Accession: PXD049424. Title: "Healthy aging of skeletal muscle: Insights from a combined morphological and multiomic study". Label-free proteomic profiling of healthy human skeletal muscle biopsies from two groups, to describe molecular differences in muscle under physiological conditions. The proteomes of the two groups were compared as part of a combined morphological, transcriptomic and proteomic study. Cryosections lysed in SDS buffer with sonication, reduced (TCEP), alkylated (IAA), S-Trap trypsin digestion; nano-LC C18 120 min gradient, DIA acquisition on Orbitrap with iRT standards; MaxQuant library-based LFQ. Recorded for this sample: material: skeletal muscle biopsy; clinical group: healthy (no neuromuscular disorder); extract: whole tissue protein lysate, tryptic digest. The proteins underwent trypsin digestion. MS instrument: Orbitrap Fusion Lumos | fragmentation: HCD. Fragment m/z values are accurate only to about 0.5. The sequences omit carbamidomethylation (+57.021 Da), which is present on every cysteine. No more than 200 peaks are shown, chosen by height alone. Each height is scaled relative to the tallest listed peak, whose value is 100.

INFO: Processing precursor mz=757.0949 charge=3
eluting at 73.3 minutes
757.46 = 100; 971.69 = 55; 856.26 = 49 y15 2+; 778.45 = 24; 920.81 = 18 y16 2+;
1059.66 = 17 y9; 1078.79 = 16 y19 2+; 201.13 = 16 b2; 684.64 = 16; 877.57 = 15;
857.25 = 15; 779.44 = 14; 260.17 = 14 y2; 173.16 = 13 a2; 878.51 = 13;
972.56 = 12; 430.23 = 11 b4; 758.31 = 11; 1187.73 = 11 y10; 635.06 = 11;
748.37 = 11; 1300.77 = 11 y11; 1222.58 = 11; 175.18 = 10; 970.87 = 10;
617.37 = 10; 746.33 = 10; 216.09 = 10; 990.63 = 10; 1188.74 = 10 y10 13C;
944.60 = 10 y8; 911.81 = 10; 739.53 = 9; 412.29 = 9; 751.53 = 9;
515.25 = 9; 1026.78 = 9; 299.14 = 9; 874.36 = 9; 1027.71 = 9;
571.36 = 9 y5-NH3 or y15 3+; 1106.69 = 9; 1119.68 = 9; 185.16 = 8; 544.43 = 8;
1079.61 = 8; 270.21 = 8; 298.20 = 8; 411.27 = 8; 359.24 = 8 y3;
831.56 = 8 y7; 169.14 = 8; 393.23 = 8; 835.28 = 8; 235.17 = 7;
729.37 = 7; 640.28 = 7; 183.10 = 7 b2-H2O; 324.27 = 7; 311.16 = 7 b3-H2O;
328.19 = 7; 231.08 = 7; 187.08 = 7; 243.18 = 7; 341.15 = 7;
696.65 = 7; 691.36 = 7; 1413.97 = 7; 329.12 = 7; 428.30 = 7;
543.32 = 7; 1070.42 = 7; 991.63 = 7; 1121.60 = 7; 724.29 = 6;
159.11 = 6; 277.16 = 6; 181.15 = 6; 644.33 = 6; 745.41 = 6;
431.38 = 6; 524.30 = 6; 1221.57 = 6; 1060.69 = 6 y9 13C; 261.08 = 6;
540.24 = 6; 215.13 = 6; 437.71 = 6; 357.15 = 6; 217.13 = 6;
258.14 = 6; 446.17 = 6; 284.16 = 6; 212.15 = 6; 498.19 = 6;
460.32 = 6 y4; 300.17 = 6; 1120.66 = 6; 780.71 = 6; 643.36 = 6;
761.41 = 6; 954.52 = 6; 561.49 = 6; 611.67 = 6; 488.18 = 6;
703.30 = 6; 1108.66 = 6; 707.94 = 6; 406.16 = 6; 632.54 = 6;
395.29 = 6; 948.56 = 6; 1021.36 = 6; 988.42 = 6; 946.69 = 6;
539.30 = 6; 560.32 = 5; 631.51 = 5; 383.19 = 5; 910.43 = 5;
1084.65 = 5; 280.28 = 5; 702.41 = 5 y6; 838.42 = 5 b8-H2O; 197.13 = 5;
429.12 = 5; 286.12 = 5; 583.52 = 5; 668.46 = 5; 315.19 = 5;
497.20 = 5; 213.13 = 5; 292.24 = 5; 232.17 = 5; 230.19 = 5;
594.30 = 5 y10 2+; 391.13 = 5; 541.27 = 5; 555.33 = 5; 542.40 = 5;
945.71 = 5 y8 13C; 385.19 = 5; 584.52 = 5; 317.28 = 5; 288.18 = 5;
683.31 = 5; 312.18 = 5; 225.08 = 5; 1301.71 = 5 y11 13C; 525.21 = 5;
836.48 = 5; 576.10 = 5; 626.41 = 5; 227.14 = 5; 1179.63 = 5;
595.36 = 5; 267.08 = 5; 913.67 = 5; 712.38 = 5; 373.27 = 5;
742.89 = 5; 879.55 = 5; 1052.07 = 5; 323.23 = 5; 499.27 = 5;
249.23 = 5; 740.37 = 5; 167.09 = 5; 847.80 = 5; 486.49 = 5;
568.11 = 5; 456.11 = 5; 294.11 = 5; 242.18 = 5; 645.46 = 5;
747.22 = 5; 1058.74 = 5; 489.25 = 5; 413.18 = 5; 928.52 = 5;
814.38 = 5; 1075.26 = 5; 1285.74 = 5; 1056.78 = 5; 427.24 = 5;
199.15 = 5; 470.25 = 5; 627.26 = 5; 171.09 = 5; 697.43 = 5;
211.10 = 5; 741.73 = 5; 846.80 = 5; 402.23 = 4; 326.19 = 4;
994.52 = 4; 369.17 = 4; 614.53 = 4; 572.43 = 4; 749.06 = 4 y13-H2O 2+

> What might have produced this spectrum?
LSQTEPVTLIKDIENQTVLK
Chance of being right: 99%

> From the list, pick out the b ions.
b2 and b4.

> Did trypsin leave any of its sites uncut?
Yes: after K11 (1 in all).

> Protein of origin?
Titin (TTN, Q8WZ42), residues 9577 to 9596.